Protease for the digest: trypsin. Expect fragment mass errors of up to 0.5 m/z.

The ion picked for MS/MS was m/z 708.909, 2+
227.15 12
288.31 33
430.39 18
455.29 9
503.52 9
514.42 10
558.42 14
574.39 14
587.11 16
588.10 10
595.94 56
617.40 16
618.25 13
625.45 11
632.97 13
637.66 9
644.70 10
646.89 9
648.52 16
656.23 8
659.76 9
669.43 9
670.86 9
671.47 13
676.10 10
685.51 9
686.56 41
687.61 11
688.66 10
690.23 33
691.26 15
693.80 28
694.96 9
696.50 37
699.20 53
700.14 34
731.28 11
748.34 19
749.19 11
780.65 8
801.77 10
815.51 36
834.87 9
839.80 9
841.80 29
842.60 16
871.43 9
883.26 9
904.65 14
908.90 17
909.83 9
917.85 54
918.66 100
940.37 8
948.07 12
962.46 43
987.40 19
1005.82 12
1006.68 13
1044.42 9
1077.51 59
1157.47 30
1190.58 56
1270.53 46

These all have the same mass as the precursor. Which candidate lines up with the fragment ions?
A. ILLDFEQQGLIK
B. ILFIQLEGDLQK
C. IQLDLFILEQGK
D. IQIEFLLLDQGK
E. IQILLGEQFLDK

Final answer: A, ILLDFEQQGLIK. Count of matched b and y ions: 15 for A, 5 for B, 5 for C, 2 for D and 2 for E.

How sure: 99%
Identified fragments:
y9: 1077.51
y10(2+): 595.94
y10: 1190.58
b11: 1270.53
y8: 962.46
y6: 686.56
y7: 815.51
b10: 1157.47
b8: 987.40
y4: 430.39
a5: 574.39
y5: 558.42
b2: 227.15
y6 iso1: 687.61
b6: 731.28
b9: 1044.42
b4: 455.29
y6-17: 669.43